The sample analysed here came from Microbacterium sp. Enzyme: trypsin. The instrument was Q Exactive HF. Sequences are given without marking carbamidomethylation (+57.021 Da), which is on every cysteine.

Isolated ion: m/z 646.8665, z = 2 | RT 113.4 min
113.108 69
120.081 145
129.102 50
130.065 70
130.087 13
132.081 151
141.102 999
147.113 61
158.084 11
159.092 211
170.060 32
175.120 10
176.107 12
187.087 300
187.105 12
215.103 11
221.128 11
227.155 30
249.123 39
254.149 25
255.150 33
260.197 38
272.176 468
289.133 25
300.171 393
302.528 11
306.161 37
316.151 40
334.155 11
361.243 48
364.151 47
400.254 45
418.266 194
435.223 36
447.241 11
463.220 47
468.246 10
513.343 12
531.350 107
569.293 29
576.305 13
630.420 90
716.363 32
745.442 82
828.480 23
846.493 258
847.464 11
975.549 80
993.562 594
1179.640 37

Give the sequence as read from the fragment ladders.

The neutral mass calculated from the precursor m/z 646.8665 and charge 2+ is 1291.718 Da.

y ions, from the C-terminus, starting at water plus a proton (19.018):
y1 147.113: +128.095 = K
y2 260.197: +113.084 = L/I
y3 361.243: +101.046 = T
y4 418.266: +57.023 = G
y5 531.350: +113.084 = L/I
y6 630.420: +99.070 = V
y7 745.442: +115.022 = D
y8 846.493: +101.051 = T
y9 993.562: +147.069 = F
y10 1179.640: +186.078 = W
Gap between the last y ion and the whole peptide (MH+): 113.09 = L/I

b series, reading in from the N-terminus, initial value a proton (1.007):
b2 300.171: +299.164 = a gap consistent with L/I + W
b3 447.241: +147.070 = F

Result: LWFTDVIGTLK, 1291.718 Da (calculated). The steps do not tell L from I, so the letters chosen there are not shown by the ladders.

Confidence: confident
Ions assigned:
y_9: 993.56
a_2: 272.18
b_2: 300.17
y_8: 846.49
W immonium: 159.09
y_4: 418.27
F immonium: 120.08
y_5: 531.35
y_6: 630.42
y_7: 745.44
y_9-18: 975.55
y_1: 147.11
y_1-18: 129.10
y_3: 361.24
FTD internal: 364.15
FTDV internal: 463.22
y_4-18: 400.25
TDV internal: 316.15
FT internal: 249.12
y_2: 260.20
WF-28 internal: 306.16
y_10: 1179.64
y_8-18: 828.48
y_1-17: 130.09
y_5-18: 513.34
DV internal: 215.10
FT-28 internal: 221.13
b_3: 447.24
WF internal: 334.16